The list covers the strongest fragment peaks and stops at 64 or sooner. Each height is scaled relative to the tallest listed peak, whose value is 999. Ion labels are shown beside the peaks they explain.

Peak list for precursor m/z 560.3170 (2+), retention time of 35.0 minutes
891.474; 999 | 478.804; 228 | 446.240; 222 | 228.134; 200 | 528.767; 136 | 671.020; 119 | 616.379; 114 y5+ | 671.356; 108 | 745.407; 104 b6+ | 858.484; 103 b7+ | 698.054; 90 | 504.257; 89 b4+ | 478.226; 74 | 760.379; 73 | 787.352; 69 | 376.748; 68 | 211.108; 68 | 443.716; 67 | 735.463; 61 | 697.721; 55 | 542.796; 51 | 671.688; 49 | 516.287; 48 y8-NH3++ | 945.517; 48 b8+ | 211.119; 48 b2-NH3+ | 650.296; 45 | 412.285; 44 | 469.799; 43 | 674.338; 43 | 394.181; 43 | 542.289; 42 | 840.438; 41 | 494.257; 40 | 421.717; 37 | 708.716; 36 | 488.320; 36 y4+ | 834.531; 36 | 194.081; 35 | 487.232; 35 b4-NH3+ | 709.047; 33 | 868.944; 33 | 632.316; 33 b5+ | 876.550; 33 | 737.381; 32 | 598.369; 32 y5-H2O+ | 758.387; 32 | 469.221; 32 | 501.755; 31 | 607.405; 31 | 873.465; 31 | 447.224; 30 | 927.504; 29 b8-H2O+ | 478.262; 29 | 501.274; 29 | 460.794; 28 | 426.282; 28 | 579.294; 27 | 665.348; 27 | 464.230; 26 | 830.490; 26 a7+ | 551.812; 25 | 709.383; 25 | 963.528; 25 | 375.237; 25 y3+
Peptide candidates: {"ARFEQLISR": 0.99}
Calculated monoisotopic mass: 1118.6196 Da
Precursor neutral mass: 1118.619 Da
Order not fixed by the main ion series: A1-E4

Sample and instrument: Sampled organism(s): Homo sapiens. Recorded for this sample: material: CD34-enriched hematopoietic progenitor cells from mobilized blood; clinical group: benign (no hematological malignancy); extract: HLA class I peptides (W6/32 immunoaffinity); method: nano-LC-MS/MS, Orbitrap Fusion Lumos, CID, positive. Keep in mind that nobody digested this sample with a protease before measuring it. Fragmentation method: CID.